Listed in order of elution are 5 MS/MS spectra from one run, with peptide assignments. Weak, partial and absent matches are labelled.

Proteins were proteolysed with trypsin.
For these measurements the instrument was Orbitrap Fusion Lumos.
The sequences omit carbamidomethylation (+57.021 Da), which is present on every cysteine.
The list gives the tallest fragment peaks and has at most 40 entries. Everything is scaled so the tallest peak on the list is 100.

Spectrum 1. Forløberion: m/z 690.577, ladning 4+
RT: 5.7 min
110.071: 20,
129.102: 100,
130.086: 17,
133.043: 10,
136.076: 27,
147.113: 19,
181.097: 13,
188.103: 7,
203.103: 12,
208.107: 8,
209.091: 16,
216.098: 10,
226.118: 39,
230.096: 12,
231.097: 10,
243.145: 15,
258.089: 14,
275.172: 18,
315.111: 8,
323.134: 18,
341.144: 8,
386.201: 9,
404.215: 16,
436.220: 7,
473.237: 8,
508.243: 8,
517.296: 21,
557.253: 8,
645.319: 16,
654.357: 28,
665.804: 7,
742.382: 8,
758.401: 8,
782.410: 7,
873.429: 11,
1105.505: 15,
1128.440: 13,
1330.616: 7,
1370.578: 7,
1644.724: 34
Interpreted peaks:
147.113	y1
275.172	y3
404.215	y4
517.296	y5
654.357	y6
782.410	y7
1105.505	y9
1330.616	y11
665.804	y11++
1644.724	y14
243.145	b2
473.237	b4
645.319	b6
758.401	b7
873.429	b8
129.102	y1-H2O
130.086	y1-NH3
386.201	y4-H2O
226.118	b2-NH3
557.253	b5-NH3
188.103	internal NT-CO
203.103	internal TE-CO
216.098	internal NT
230.096	internal PC-CO
231.097	internal TE
258.089	internal PC
315.111	internal PCG
110.071	immonium H
133.043	immonium C(cam)
136.076	immonium Y
ID: KNTETALDNKPCGPQCYQHLEGAK
Est. probability: 99%
Next best: nothing close
Modifications: only the fixed ones; Cleavages seen: 14 of 23; Precursor neutral mass: 2758.279 Da

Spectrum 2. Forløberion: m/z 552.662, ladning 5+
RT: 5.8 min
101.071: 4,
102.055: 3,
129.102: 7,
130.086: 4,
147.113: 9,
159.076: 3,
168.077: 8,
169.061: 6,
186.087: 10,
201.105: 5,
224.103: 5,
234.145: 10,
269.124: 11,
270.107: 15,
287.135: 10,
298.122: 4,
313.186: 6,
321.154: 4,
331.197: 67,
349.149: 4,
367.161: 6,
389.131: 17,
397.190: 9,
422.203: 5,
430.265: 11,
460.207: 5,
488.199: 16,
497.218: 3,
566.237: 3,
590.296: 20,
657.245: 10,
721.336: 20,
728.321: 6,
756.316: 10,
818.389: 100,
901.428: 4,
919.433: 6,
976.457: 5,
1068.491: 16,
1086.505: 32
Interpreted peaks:
147.113	y1
129.102	y1-H2O
130.086	y1-NH3
101.071	immonium Q
102.055	immonium E
ID: KNTETALDNKPCGPQCYQHLEGAK
Est. probability: 50%
Next best: TGATSGCHRFRCTNIYHFTCAIK via the M+1 peak 15%; another sequence or form 35%
Precursor neutral mass: 2758.274 Da

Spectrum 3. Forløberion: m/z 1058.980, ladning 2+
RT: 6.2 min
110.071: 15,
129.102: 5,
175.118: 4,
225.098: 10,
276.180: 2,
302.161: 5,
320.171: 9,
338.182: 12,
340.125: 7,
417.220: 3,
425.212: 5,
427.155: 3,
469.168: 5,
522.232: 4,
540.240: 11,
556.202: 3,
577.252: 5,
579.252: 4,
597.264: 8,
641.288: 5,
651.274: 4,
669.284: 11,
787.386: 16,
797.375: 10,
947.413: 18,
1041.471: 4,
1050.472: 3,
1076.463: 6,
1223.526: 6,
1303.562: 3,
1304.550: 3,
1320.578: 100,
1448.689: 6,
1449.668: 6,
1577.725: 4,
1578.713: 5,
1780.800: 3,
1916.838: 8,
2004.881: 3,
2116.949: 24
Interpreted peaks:
175.118	y1
417.220	y3
577.252	y4
787.386	y6
947.413	y7
1076.463	y8
1223.526	y9
1320.578	y10
1448.689	y11
1577.725	y12
1916.838	y15
338.182	b3
425.212	b4
540.240	b5
669.284	b6
797.375	b7
1303.562	y10-NH3
320.171	b3-H2O
522.232	b5-H2O
651.274	b6-H2O
641.288	a6
1050.472	prec-NH3++
2116.949	prec
225.098	internal SH
340.125	internal HSD
427.155	internal SHSD
469.168	internal HSDE
110.071	immonium H
ID: LSHSDEKPFECPICNQR
Est. probability: 99%
Next best: nothing close
Modifications: only the fixed ones; Cleavages seen: 13 of 16; Precursor neutral mass: 2115.945 Da

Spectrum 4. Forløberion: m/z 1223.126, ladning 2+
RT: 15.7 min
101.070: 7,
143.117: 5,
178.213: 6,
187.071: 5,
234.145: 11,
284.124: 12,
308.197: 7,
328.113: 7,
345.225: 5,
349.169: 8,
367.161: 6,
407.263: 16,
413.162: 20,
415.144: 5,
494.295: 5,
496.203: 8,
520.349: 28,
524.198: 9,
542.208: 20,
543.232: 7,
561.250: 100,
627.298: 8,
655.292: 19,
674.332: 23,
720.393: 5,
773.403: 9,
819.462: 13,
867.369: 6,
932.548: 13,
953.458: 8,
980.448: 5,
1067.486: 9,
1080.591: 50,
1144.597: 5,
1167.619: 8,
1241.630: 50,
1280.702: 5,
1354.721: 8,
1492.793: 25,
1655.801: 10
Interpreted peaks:
234.145	y2
349.169	y3
561.250	y5
674.332	y6
773.403	y7
1080.591	y10
1167.619	y11
1280.702	y12
1492.793	y14
953.458	b9
543.232	y5-H2O
1655.801	b16-NH3
143.117	a2
187.071	internal GE
284.124	internal PGE
308.197	internal PPI
328.113	internal PDD
407.263	internal PPIV
415.144	internal PDDS
520.349	internal PPIVI
542.208	internal PGEEE
655.292	internal PGEEEL
101.070	immonium Q
ID: GLQPGEEELPDISPPIVIPDDSK
Est. probability: 90%
Next best: nothing close
Modifications: none; Cleavages seen: 9 of 22; Precursor neutral mass: 2444.237 Da

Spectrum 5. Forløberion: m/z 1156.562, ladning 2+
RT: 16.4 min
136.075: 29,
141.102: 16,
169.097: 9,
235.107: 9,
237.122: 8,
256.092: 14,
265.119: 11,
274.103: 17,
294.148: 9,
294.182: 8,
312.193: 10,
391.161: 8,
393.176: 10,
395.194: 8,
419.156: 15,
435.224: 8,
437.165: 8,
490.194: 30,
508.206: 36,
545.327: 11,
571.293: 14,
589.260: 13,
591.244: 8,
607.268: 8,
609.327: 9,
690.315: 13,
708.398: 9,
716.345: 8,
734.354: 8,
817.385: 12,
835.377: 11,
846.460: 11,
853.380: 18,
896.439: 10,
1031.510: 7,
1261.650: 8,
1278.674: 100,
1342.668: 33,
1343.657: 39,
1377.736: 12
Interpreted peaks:
294.148	y2
395.194	y3
609.327	y5
1342.668	y12
274.103	b3
437.165	b4
508.206	b5
607.268	b6
545.327	y5-CH4SO
1278.674	y12-CH4SO
1377.736	y13-CH4SO
256.092	b3-H2O
419.156	b4-H2O
490.194	b5-H2O
589.260	b6-H2O
690.315	b7-H2O
853.380	b8-H2O
235.107	internal YA
237.122	internal TY-CO
265.119	internal TY
294.182	internal PLT-H2O
312.193	internal PLT
393.176	internal GTYA
435.224	internal TYAV
571.293	internal PLTAGM
136.075	immonium Y
ID: DGTYAVTYVPLTAGMYTLTM[+15.9949]K
Est. probability: 90%
Next best: nothing close
Modifications: oxidation on M20; Cleavages seen: 8 of 20; Precursor neutral mass: 2311.109 Da